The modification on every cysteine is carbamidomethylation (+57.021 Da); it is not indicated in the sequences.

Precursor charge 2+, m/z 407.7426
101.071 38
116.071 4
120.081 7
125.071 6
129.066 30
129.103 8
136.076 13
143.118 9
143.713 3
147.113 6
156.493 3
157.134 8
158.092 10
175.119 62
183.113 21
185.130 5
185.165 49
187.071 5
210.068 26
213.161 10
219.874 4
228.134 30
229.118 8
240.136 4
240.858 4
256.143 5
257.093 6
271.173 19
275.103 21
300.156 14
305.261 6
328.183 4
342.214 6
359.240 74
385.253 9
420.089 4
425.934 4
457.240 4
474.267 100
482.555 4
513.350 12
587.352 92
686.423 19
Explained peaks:
m/z 101.071: a2
m/z 129.066: b2
m/z 157.134: internal AL-CO
m/z 158.092: y1-NH3
m/z 175.119: y1
m/z 185.130: internal AL
m/z 185.165: internal VI-CO
m/z 187.071: internal DA
m/z 213.161: internal VI
m/z 228.134: b3
m/z 229.118: internal ID
m/z 300.156: internal IDA
m/z 342.214: y3-NH3
m/z 359.240: y3
m/z 457.240: y4-NH3
m/z 474.267: y4
m/z 587.352: y5
m/z 686.423: y6
Top candidate: GAVIDALR
P(correct): 99%
Mods: none
Calculated monoisotopic mass: 813.4709 Da
Error: -0.3 ppm
Share of listed intensity explained: 73%
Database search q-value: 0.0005
Species: Cupriavidus necator
Residues whose order the peaks leave open: G1-A2, A6-L7

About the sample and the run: Material from Cupriavidus necator H16 was analysed. Recorded for this sample: strain: Re2058/pCB113 (derived from H16); material: promoter pull-down eluate from crude protein extract; medium: mineral salts medium with canola oil and urea; treatment: promoter DNA pull-down. Digestion enzyme: trypsin. Source instrument: Q Exactive HF. Fragment peaks have been charge-reduced to 1+ wherever their charge could be determined.